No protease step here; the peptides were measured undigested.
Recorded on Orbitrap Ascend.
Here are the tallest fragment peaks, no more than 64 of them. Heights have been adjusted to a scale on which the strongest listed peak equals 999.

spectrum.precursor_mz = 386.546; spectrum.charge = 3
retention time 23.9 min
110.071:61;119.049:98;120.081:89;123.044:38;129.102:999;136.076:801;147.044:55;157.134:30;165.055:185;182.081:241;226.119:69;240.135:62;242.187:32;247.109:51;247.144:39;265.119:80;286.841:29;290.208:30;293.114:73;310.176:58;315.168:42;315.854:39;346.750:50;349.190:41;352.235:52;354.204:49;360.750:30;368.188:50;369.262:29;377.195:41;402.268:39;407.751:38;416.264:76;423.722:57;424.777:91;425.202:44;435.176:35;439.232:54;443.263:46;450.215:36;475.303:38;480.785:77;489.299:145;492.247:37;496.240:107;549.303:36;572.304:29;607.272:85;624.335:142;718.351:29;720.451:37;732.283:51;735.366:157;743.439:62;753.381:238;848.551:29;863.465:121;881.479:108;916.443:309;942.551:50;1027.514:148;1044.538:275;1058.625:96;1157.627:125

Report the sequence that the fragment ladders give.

The precursor ion at m/z 386.546 carries charge 3+, so its neutral mass is 1156.616 Da.

y series from the C-terminal end, starting value H2O + H+ (19.018):
y1 182.081: +163.063 = Y
y2 310.176: +128.095 = K
y3 425.202: +115.026 = D
y4 496.240: +71.038 = A
y5 624.335: +128.095 = K
y6 753.381: +129.046 = E
y7 916.443: +163.062 = Y
y8 1044.538: +128.095 = K
From the last y ion up to MH+: 113.09 = L/I

The matching peptide is LKYEKADKY; 1156.613 Da is its calculated mass. Telling L from I takes more than these masses.

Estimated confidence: 99%
Marked peaks: 182.08 y1 | 310.18 y2 | 425.20 y3 | 496.24 y4 | 624.34 y5 | 753.38 y6 | 377.20 y6^2 | 916.44 y7 | 1044.54 y8 | 242.19 b2 | 735.37 y6-H2O | 368.19 y6-H2O^2 | 450.22 y7-NH3^2 | 1027.51 y8-NH3 | 1157.63 prec | 265.12 internal YE-CO | 293.11 internal YE | 315.17 internal KAD | 443.26 internal KADK | 492.25 internal YEKA | 549.30 internal KYEK | 136.08 Imm-Y